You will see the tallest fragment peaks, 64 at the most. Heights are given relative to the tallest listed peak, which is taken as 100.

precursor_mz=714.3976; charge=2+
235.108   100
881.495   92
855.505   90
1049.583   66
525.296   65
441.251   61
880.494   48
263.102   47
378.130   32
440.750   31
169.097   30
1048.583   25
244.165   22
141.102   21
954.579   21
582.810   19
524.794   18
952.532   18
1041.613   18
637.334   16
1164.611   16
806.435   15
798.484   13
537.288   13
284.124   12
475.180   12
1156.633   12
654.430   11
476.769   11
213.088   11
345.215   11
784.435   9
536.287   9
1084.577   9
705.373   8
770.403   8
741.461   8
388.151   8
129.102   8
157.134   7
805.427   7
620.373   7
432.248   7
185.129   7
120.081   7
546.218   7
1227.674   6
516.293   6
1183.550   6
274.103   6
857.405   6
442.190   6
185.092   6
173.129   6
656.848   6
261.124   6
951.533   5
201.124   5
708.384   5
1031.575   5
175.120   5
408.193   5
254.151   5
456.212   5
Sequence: LSADSVGGSPLLGVR
Confidence in the match: high
Chemical formula: C61H106N18O21
Explained intensity: 19%
Source protein: Phosphate acyltransferase (plsX, B2UMF9)
Residues: 282-296
Taxon: Akkermansia muciniphila
Measured neutral mass: 1426.781 Da
Stretches of unproven order: L1-S2, P10-V14
Peak assignments: 175.120 = y1; 654.430 = y6; 741.461 = y7; 798.484 = y8; 855.505 = y9; 954.579 = y10; 1041.613 = y11; 1156.633 = y12; 1227.674 = y13; 201.124 = b2; 254.151 = b3-H2O; 456.212 = b5-H2O; 173.129 = a2; 244.165 = a3
Probable second peptide in the scan: DFDPAPYFKTPK, 2+, precursor 713.36. Ions: 263.102 = b2; 345.215 = y3; 378.130 = b3; 475.180 = b4; 546.218 = b5; 880.494 = y7; 951.533 = y8; 1048.583 = y9

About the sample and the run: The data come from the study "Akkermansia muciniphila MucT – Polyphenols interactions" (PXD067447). The sample was obtained from Akkermansia muciniphila ATCC BAA-835. Experimental condition: strain: MucT (ATCC BAA-835); material: cells; medium: basal medium; treatment: vehicle control; time: 12 h. Protein cleavage by trypsin. Measured on Orbitrap Exploris 480 (HCD).